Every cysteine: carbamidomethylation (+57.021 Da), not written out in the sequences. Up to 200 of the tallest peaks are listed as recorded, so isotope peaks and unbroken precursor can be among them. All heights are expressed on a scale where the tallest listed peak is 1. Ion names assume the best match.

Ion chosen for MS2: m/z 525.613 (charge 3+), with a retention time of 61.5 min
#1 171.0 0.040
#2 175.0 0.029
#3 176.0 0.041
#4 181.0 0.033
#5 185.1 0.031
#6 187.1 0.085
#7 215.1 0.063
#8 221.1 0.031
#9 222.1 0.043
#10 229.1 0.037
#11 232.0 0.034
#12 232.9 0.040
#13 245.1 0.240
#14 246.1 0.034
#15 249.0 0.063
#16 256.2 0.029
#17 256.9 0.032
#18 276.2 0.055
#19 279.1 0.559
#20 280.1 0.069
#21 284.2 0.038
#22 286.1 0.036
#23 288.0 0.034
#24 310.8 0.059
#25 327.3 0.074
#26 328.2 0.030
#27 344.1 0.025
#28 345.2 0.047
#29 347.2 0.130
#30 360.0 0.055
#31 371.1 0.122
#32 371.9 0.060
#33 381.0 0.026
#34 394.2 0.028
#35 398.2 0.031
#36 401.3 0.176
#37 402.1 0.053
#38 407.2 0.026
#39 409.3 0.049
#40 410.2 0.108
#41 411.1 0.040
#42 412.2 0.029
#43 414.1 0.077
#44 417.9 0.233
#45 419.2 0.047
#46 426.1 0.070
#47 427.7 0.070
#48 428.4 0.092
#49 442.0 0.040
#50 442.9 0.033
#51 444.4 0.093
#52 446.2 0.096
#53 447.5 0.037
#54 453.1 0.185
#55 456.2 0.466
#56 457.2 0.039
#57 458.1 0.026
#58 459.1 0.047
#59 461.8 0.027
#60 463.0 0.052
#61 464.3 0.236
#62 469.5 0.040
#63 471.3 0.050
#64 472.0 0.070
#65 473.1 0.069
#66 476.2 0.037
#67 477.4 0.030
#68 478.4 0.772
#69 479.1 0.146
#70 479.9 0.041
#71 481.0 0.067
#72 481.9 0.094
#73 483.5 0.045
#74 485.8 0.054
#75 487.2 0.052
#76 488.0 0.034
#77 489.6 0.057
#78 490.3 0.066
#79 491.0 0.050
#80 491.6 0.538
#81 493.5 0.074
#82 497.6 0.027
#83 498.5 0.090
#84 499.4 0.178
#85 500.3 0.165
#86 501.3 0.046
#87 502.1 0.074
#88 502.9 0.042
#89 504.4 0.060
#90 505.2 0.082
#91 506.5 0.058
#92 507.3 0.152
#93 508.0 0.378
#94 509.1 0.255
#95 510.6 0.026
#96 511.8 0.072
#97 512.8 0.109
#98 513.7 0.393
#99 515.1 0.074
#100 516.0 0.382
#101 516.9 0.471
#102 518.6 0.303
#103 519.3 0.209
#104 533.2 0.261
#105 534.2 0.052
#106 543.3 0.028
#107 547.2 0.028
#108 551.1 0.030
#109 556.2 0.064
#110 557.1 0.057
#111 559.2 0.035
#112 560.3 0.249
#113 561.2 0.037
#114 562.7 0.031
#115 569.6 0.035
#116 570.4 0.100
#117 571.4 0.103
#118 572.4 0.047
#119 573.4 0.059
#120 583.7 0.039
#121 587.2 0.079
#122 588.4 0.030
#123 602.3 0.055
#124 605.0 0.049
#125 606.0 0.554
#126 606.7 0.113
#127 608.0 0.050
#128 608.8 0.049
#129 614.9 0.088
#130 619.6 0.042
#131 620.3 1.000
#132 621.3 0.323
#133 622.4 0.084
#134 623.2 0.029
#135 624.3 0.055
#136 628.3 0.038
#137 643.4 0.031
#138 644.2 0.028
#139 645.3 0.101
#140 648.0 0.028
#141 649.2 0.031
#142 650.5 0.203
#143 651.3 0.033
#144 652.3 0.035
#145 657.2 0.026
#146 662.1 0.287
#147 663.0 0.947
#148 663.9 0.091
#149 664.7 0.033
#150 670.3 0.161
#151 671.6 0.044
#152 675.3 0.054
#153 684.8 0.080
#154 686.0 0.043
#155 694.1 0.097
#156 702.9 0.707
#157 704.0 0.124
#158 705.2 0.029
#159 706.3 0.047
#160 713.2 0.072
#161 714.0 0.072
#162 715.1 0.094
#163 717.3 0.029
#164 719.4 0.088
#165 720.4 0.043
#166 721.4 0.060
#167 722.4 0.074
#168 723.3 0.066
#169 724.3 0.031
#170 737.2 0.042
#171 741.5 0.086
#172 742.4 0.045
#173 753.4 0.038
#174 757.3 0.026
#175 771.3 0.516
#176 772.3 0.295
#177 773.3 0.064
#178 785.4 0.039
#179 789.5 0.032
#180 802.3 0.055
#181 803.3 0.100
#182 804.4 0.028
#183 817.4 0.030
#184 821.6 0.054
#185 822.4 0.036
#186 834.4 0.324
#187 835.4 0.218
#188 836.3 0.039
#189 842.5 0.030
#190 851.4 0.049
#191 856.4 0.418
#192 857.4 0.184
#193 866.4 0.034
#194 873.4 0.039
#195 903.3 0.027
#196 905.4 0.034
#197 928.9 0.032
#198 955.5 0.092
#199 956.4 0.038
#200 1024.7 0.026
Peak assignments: 276.2 (y2) | 347.2 (y3) | 446.2 (y4) | 533.2 (y5) | 620.3 (y6) | 719.4 (y7) | 834.4 (y8) | 417.9 (y8^2) | 905.4 (y9) | 453.1 (y9^2) | 560.3 (y11^2) | 645.3 (y13^2) | 702.9 (y14^2) | 286.1 (b3) | 456.2 (b5) | 670.3 (b7) | 741.5 (b8) | 856.4 (b9) | 955.5 (b10) | 478.4 (b10^2) | 614.9 (b13^2) | 650.5 (b14^2) | 715.1 (b15^2) | 512.8 (b11-H2O^2) | 606.0 (b13-H2O^2) | 457.2 (b5 M+1) | 534.2 (y5 M+1) | 621.3 (y6 M+1) | 720.4 (y7 M+1) | 742.4 (b8 M+1) | 835.4 (y8 M+1) | 857.4 (b9 M+1) | 956.4 (b10 M+1)
Assignment: AVDGITLADVSSVAEK (0.99)
Mods: none
Formula: C67H115N17O26
Matched intensity: 34%
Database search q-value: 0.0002
Observed mass: 1573.817 Da

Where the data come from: The proteins underwent trypsin digestion. Fragmentation mode: CID. Fragment tolerance: 0.5 m/z.